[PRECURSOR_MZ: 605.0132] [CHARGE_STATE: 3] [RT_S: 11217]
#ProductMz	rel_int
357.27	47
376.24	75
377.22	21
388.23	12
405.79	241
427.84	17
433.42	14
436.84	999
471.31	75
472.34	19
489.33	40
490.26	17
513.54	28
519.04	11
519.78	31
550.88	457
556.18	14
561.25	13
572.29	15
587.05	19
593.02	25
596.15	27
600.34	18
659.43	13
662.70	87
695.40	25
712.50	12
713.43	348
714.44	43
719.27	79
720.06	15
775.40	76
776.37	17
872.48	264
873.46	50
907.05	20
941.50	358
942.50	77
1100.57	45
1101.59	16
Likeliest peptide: (+229.16)-IEQLPMPPAATFIR
Probability: 90%
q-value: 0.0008; Species: Homo sapiens; Measured neutral mass: 1812.018 Da; Stretches of unproven order: I1-Q3, P8-R14
Peaks accounted for:
  775.40 y7
  872.48 y8 +P
  436.84 y8²⁺
  1100.57 y10 +PM
  550.88 y10²⁺
  600.34 b3 +(+229.16)-IEQ
  713.43 b4 +L
  405.79 b5²⁺ +P
  941.50 b6 +M
  519.78 b7²⁺ +P
  695.40 b4-H2O
  662.70 y12-H2O²⁺ or y12-NH3²⁺
  714.44 b4 iso1
  776.37 y7 iso1
  873.46 y8 iso1
  942.50 b6 iso1
  1101.59 y10 iso1

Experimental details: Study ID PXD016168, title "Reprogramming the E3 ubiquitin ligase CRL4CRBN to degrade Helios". Taxonomy: Homo sapiens. Proteins were cut into peptides with trypsin. These are CID spectra acquired on Orbitrap Fusion Lumos. Fragment tolerance: 0.5 m/z.